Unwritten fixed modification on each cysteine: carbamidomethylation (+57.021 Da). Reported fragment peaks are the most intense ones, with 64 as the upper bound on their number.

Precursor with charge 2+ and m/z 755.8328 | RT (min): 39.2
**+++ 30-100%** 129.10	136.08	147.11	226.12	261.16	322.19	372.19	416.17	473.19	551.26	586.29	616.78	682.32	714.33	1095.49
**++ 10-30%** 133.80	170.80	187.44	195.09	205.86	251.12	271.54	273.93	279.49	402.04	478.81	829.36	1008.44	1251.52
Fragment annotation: y1 +K (147.11) | y2 +N (261.16) | y9 (1095.49) | y10²⁺ +H (616.78) | b3 +MFH (416.17) | b4 +G (473.19) | b5 +I (586.29) | b6 +Q (714.33) | b7 +D (829.36) | y1-H2O (129.10) | y3-H2O (372.19) | a2 (251.12) | int(HG) (195.09) | Imm-Y (136.08)
Potential peptides:
  MFHGIQDYEENK: 99%
Formula: C66H95N17O22S | Precursor mass error: -3.2 ppm | Backbone bonds with an ion: 8 of 11 | Taxon: Homo sapiens | Neutral mass: 1509.651 Da | Stretches of unproven order: M1-F2, Y8-E10

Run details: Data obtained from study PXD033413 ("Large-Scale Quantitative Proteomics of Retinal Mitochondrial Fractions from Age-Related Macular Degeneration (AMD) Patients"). Taxon: Homo sapiens. Sample details: material: retinal pigment epithelium, organelle-enriched fraction; clinical group: early AMD (Minnesota Grading System stage 2). enzyme=trypsin. Analysis was carried out on Orbitrap Fusion Lumos.